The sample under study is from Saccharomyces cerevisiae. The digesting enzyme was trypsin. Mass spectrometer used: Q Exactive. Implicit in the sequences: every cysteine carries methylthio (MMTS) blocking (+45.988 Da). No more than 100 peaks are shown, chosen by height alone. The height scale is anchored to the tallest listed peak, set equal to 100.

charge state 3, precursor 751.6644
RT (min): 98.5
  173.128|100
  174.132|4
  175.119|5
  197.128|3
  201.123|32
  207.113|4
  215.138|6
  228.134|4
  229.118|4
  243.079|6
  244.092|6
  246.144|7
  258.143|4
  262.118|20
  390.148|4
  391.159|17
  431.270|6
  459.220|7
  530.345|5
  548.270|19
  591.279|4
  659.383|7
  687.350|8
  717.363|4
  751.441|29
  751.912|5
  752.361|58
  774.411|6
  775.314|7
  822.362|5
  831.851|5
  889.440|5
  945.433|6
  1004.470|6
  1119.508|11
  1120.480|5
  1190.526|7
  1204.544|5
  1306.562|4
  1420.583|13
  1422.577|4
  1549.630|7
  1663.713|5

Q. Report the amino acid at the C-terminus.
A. Lysine, i.e. K.

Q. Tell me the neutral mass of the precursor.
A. 2251.971 Da, found by subtracting 1.00728 from the m/z and multiplying the difference by 3.

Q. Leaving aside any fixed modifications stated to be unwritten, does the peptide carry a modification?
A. None.

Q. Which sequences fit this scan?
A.
1) TVFNELEDDADDDDEVRQK, 99%

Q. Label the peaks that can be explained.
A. a2 at 173.128; a2 iso1 at 174.132; b2 at 201.123; EV internal at 229.118; NE internal at 244.092; y2-NH3 at 258.143; FN internal at 262.118; FNE internal at 391.159; y3 at 431.270; y4 at 530.345; b5 at 591.279; y5 at 659.383; y6 at 774.411; y13++ at 775.314; y14++ at 831.851; y7 at 889.440; y8 at 1004.470; y9 at 1119.508; y10 at 1190.526; y12 at 1420.583; y13 at 1549.630